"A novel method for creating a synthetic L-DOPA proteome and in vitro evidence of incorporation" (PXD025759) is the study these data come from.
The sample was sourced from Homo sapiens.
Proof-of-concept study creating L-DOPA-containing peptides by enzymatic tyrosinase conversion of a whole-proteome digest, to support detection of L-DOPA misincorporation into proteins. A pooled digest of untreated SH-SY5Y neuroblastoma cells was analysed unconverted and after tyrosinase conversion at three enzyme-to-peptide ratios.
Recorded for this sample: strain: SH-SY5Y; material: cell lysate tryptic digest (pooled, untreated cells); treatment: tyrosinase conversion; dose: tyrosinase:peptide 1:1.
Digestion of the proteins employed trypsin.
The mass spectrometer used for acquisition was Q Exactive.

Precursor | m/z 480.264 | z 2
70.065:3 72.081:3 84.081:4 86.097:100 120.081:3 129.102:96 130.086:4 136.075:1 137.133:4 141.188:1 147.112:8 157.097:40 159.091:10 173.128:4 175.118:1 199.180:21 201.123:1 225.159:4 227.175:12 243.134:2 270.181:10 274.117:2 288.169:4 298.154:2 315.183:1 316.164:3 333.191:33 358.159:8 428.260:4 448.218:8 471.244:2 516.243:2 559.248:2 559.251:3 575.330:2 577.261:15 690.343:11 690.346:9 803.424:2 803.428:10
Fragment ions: immonium K-NH3 (84.081), immonium L/I (86.097), a1 (129.102), y1-NH3 (130.086), y1 (147.112), b1 (157.097), immonium W (159.091), internal-LI-CO (199.180), internal-LI (227.175), internal-IE (243.134), b2 (270.181), y2-H2O (315.183), y2-NH3 (316.164), y2 (333.191), internal-IED (358.159), y3 (448.218), internal-LIED (471.244), y4-H2O (559.251), y4 (577.261), y5 (690.346), y6 (803.428)
Proposed peptide: [+43.0058]-ILIEDWK [0.90]
Modifications: carbamylation on the N-terminus
Elemental formula: C45H70N10O13
Calculated monoisotopic mass: 958.5124 Da
Intensity explained: 88%
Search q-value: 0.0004